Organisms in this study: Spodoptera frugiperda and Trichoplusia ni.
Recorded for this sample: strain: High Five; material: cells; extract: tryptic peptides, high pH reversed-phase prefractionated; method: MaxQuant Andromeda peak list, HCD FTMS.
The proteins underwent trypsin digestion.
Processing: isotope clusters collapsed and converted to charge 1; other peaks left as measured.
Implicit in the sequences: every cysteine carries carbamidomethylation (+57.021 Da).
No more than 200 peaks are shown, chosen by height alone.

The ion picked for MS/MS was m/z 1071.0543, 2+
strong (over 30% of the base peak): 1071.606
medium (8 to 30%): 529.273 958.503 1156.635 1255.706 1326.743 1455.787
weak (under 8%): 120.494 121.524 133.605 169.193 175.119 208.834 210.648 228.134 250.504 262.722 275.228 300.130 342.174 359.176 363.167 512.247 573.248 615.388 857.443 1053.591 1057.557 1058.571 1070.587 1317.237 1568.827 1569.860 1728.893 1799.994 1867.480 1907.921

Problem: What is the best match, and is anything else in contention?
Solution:
1. INNACLEAVVVTNTIPQER - confident, 99%

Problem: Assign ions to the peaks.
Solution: y10 = 1156.635, y4 = 529.273, y12 = 1326.743, y13 = 1455.787, y11 = 1255.706, y8 = 958.503, y9 = 1057.557, y15 = 1728.893, y1 = 175.119, y7 = 857.443, b3 = 342.174, b5 = 573.248, b2 = 228.134, NNA internal = 300.130, y4-NH3 = 512.247

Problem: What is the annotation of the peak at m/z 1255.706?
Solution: You are looking at y11 at m/z 1255.706, which corresponds to the last 11 residues (VVVTNTIPQER), charge 1+.

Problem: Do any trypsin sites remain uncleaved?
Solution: There are none.

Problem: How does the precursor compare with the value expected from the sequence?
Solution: m/z calculated: 1071.0546. Resulting error: -0.3 ppm.

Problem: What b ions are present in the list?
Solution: b2, b3 and b5.